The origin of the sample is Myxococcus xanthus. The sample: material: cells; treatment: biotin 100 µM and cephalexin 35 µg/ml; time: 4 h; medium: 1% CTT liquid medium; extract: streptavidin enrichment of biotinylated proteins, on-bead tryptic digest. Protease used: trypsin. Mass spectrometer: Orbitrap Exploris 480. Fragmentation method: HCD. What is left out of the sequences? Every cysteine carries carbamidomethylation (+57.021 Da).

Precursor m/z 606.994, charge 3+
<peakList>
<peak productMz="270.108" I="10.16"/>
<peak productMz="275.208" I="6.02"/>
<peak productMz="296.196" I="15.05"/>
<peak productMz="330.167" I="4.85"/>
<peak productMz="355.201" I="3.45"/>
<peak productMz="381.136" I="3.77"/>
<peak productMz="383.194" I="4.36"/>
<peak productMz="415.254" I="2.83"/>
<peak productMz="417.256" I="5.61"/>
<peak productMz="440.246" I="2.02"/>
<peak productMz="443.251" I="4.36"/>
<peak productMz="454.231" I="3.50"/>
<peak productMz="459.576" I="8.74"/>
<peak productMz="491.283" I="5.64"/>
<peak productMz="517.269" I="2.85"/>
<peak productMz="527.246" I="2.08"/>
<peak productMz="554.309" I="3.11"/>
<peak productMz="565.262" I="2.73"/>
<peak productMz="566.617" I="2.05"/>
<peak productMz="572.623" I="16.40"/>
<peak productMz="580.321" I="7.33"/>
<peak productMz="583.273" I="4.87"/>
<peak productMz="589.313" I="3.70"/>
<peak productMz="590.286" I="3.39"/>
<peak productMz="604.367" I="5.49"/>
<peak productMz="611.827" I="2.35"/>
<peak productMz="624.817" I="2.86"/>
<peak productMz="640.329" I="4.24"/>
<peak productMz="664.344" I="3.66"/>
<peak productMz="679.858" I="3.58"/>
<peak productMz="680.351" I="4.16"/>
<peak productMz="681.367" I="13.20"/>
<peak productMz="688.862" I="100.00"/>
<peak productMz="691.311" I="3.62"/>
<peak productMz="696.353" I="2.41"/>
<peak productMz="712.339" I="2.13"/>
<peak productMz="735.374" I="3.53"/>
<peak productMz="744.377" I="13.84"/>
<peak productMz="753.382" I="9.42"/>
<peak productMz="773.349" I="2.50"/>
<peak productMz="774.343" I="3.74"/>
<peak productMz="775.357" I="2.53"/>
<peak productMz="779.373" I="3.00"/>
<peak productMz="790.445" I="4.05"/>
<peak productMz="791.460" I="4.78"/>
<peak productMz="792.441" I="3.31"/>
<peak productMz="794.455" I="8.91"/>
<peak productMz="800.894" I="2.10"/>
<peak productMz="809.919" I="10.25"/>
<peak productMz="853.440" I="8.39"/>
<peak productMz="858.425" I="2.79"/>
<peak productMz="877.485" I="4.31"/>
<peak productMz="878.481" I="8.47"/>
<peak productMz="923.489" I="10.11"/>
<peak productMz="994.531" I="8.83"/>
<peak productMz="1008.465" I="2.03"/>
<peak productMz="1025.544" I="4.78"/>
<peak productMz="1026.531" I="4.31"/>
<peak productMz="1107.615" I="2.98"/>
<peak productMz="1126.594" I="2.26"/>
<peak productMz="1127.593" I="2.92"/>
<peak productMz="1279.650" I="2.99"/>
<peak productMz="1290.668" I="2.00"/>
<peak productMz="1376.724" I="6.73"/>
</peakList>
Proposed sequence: LSLEPGDLAELTYGGRK
Assignment confidence: 99%
Modified residues: none
Calculated monoisotopic mass: 1817.9523 Da
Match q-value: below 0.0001
Protein: Molybdopterin oxidoreductase (BHS09_30415, A0AAE6G4P6)
Fragment annotation:
417.256,y4
580.321,y5
681.367,y6
794.455,y7
923.489,y8
994.531,y9
1107.615,y10
554.309,y10++
611.827,y11++
1279.650,y12
640.329,y12++
1376.724,y13
688.862,y13++
753.382,y14++
809.919,y15++
853.440,y16++
443.251,b4
712.339,b7
664.344,y6-NH3
679.858,y13-H2O++
680.351,y13-NH3++
744.377,y14-H2O++
296.196,b3-H2O
415.254,a4
270.108,PGD internal
330.167,SLE internal
383.194,PGDL internal
454.231,PGDLA internal
583.273,PGDLAE internal
Another precursor seems to contribute: TPEGAAYTFSWLTDKK, 3+, precursor 605.64. Ions: y2 275.208, y4 491.283, b6 527.246, y5 604.367, y6 790.445